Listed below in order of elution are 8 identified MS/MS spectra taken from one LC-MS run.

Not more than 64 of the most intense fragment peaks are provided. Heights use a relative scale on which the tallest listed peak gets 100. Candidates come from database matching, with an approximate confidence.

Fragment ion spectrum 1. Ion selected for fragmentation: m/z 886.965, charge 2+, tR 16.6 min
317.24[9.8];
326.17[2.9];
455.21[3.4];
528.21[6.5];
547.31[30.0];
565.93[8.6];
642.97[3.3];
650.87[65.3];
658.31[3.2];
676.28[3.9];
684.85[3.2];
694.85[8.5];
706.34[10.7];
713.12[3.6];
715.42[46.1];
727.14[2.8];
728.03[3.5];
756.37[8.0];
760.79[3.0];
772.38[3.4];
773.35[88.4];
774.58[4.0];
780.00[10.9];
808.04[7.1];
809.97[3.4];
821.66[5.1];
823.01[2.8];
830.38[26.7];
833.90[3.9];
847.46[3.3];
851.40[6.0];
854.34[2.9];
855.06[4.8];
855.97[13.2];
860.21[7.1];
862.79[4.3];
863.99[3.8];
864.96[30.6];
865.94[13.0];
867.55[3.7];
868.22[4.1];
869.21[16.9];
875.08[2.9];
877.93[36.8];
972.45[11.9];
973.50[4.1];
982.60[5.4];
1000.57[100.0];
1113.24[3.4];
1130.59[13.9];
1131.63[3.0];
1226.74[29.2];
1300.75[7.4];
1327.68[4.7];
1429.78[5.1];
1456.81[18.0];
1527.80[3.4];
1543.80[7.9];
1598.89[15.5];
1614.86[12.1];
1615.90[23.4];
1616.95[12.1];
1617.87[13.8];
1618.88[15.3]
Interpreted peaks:
y3	317.24
y5	547.31
y6	676.28
y7	773.35
y8	1130.59
y8++	565.93
y9	1300.75
y9++	650.87
y10	1429.78
y10++	715.42
y11++	780.00
y12++	830.38
b6	1000.57
b8	1226.74
b9	1327.68
b10	1456.81
b11	1527.80
b12	1598.89
y6-H2O	658.31
y7-NH3	756.37
y10-H2O++	706.34
b3-H2O	326.17
b4-H2O	455.21
b6-H2O	982.60
precursor-H2O++	877.93
y8 13C	1131.63
ID: (ac)-ATEEK(ac)K(tmt)PETEAAR (confident, 99%)

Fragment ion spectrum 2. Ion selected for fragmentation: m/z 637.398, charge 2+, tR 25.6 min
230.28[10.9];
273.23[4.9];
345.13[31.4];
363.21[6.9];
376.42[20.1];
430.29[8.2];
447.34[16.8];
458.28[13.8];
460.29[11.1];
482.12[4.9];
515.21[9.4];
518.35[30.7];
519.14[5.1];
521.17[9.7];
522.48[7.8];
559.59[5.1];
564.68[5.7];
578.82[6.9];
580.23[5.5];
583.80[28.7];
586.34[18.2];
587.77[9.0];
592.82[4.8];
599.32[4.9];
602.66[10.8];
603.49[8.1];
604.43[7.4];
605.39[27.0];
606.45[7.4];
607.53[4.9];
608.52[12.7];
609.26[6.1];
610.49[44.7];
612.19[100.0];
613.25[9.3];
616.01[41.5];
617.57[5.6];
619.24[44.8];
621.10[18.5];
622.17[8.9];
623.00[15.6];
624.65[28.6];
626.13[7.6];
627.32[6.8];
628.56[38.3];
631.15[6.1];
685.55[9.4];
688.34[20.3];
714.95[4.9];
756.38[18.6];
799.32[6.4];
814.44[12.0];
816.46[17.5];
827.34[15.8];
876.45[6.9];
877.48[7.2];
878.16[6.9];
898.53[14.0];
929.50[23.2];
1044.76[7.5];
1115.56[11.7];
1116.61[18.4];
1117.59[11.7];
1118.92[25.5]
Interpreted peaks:
y2	447.34
y3	518.35
y4	688.34
y5	816.46
y6	929.50
b1	345.13
b2	458.28
b3	586.34
b4	756.38
b5	827.34
b6	898.53
a2 or y2-NH3	430.29
precursor-H2O++	628.56
ID: (tmt)-DIQK(ac)AAK(tmt) (confident, 99%)

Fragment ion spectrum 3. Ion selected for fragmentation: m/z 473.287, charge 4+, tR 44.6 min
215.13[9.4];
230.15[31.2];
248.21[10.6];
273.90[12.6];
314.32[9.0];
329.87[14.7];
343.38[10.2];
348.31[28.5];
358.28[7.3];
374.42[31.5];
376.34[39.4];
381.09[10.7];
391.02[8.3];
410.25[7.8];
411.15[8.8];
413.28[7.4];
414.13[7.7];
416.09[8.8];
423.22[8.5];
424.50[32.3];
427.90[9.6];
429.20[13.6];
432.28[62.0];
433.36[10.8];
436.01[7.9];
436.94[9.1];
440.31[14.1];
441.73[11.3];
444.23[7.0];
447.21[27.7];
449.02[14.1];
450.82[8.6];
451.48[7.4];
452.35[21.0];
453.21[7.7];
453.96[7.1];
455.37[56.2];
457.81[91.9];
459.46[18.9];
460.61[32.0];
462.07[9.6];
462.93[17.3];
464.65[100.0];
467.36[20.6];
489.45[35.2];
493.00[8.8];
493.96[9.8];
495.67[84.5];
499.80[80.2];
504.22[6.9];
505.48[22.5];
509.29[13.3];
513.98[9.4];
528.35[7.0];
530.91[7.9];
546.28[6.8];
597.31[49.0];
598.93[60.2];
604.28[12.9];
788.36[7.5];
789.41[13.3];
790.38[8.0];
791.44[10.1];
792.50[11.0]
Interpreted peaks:
y1	376.34
y2	447.21
y3	546.28
y7++	436.94
y10++	598.93
y11+++	432.28
b3	429.20
b5	597.31
b7	791.44
b8++	424.50
y3-H2O	528.35
b3-H2O	411.15
ID: (tmt)-GAAPAPPGK(ac)TGPAVAK(tmt) (confident, 99%)

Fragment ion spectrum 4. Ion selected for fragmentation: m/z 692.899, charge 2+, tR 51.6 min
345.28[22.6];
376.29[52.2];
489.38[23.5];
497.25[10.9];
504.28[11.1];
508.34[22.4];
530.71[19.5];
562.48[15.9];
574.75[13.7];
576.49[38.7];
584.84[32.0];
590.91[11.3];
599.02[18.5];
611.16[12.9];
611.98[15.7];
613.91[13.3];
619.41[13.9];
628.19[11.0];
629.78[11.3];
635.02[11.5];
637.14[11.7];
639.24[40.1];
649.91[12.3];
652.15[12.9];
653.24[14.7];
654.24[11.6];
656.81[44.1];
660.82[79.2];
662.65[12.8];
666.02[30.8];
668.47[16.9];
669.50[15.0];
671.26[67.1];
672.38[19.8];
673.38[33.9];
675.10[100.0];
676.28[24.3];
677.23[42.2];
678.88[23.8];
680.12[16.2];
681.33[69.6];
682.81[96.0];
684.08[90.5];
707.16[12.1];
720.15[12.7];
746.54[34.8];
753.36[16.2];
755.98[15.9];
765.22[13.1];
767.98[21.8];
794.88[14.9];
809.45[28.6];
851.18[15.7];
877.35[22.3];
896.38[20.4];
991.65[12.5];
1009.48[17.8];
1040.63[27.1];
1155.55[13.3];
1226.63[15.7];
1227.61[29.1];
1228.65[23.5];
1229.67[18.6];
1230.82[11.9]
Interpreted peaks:
y1	376.29
y2	489.38
y3	576.49
y4	746.54
y6	1040.63
b1	345.28
b2	508.34
b3	639.24
b4	809.45
b5	896.38
b6	1009.48
precursor-H2O++	684.08
ID: (tmt)-DYMK(ac)SIK(tmt) (confident, 99%)

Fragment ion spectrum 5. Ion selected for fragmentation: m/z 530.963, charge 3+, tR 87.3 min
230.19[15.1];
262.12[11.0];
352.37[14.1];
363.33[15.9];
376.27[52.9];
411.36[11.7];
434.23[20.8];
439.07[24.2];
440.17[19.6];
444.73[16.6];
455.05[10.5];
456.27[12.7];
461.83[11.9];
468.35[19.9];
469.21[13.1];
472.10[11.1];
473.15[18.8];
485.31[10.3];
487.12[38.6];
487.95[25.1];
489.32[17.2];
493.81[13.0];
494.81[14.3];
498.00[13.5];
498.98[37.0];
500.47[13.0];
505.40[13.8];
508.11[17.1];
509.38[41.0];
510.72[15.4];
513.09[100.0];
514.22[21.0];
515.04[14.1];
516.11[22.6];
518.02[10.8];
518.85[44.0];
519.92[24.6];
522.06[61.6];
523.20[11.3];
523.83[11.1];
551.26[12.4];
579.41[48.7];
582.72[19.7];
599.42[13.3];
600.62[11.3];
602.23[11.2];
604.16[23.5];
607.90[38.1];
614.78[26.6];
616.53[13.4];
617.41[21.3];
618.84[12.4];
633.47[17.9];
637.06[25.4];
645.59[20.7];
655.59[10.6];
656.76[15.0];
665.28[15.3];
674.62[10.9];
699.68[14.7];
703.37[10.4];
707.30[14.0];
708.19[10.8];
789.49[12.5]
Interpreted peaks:
y2	262.12
y3	363.33
y4	434.23
y5	604.16
y6	703.37
y6++	352.37
y9++	523.83
b5	789.49
b6++	444.73
b8++	579.41
ID: (tmt)-ALMDEVVK(ac)ATSR (confident, 99%)

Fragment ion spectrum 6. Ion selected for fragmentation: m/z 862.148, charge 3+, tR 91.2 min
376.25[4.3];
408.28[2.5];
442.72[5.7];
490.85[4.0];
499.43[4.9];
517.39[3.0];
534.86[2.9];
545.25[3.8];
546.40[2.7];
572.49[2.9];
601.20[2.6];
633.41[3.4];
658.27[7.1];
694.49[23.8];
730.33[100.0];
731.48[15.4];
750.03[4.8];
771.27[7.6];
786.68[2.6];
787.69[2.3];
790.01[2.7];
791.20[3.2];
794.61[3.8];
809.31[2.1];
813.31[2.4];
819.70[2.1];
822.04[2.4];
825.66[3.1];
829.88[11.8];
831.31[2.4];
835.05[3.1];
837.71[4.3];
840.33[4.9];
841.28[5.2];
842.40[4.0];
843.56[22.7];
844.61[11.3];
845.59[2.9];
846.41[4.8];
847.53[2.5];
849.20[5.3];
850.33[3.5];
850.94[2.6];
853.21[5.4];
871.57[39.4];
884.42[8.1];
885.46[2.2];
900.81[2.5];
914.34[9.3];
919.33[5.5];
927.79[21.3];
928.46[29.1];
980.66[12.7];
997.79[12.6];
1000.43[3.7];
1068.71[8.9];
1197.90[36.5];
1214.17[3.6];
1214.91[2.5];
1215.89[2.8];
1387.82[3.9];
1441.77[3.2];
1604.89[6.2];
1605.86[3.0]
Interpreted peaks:
y1	376.25
y3	633.41
y4	730.33
y5	843.56
y6	980.66
y7++	572.49
y9	1387.82
y9++	694.49
y12++	850.94
b6	884.42
b7	997.79
b8	1068.71
b9	1197.90
b11	1441.77
b12	1604.89
b13++	871.57
b14++	928.46
y5-H2O	825.66
y4 13C	731.48
y5 13C	844.61
b6 13C	885.46
b12 13C	1605.86
ID: (tmt)-NNQGQLIAEPFYHLPSK(ac)K(tmt) (confident, 99%)

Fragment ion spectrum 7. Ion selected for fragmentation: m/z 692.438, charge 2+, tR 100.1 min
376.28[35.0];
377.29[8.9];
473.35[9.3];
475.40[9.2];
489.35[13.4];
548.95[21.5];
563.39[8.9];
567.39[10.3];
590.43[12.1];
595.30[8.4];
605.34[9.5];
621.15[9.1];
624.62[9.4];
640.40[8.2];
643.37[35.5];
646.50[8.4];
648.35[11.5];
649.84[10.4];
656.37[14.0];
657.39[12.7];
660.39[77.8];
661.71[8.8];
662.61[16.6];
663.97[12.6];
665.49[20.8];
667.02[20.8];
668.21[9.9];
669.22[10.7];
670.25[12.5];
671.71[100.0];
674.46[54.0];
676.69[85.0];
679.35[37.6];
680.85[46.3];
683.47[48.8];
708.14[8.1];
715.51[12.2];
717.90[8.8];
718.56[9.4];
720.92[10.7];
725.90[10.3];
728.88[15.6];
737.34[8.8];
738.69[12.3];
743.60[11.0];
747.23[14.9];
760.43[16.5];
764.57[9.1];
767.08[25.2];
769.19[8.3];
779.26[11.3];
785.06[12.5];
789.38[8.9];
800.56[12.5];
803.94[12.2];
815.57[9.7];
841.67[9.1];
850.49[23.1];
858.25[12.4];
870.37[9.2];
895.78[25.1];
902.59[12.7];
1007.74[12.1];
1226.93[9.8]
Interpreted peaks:
y5	595.30
y9	1007.74
b3	563.39
b4	676.69
b5	789.38
b6	902.59
a4	648.35
precursor-H2O++	683.47
ID: (tmt)-FSVLLLHGIR (probable, 90%)

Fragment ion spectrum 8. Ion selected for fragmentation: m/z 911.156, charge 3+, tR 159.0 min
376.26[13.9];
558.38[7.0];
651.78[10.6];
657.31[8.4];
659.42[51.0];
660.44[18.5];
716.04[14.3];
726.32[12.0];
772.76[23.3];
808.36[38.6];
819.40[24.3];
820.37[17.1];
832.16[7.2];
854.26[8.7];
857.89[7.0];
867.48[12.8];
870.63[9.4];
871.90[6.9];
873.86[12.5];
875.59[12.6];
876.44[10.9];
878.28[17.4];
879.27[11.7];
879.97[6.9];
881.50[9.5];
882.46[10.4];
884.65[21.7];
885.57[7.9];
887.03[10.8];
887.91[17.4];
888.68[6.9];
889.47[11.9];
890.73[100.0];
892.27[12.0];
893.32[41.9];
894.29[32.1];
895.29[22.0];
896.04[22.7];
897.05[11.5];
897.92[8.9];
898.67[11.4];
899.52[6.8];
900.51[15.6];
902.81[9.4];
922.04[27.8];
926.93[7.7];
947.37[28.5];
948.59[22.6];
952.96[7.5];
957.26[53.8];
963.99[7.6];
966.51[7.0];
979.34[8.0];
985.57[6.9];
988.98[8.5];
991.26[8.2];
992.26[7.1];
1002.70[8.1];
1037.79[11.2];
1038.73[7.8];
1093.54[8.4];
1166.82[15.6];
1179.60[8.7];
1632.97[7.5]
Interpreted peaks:
y1	376.26
y3	659.42
y4	819.40
y6	947.37
b12++	772.76
b13++	808.36
b14++	893.32
b16++	957.26
b10++ or y9++	651.78
y10++ or b11++	716.04
y3 13C	660.44
ID: (tmt)-FQVDPSGEIVELAK(ac)GAC(cam)PWK(tmt) (probable, 90%)

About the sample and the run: The sample was sourced from Homo sapiens. The protease used was trypsin. The instrument in this experiment was Orbitrap Fusion; ions were fragmented by CID. The fragment scans are low resolution (about ±0.5 m/z).